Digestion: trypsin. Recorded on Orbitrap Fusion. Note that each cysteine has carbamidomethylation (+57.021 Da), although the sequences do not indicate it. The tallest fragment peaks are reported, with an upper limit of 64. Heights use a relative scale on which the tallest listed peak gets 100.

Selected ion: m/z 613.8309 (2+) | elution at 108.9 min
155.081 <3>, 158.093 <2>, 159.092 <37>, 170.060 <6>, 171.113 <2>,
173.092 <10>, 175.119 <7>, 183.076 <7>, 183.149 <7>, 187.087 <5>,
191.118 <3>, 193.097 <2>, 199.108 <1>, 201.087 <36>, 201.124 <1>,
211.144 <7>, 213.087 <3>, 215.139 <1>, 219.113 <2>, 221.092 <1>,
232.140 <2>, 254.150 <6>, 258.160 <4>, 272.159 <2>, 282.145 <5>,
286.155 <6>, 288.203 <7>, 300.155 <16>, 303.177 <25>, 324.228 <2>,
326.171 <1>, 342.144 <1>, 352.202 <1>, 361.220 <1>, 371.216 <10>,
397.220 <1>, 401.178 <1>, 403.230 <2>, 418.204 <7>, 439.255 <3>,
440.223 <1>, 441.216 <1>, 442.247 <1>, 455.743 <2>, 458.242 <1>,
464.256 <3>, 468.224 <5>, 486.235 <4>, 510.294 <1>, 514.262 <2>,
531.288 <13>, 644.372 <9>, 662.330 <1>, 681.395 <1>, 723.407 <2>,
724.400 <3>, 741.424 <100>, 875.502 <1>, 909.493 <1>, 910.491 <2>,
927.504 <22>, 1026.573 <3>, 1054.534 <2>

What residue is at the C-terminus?
Arginine, R.

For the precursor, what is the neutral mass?
Computed: 1225.647 Da. Method: (m/z − 1.00728) × 2.

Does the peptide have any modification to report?
No, there is none to report.

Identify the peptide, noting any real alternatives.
{"EAVWPLLDAGR": "almost certain"}

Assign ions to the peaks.
158.093	y1-NH3
159.092	immonium W
171.113	int(AV)
173.092	a2
175.119	y1
183.076	b2-H2O
183.149	int(PL-CO)
201.087	b2
211.144	int(PL)
232.140	y2
272.159	a3
282.145	b3-H2O
286.155	y3-NH3
300.155	b3
303.177	y3
324.228	int(PLL)
371.216	y7²⁺
401.178	y4-NH3
418.204	y4
439.255	int(PLLD)
455.743	y8-NH3²⁺
458.242	a4
464.256	y8²⁺
468.224	b4-H2O
486.235	b4
510.294	int(PLLDA)
514.262	y5-NH3
531.288	y5
644.372	y6
723.407	y7-H2O
724.400	y7-NH3
741.424	y7
909.493	y8-H2O
927.504	y8
1026.573	y9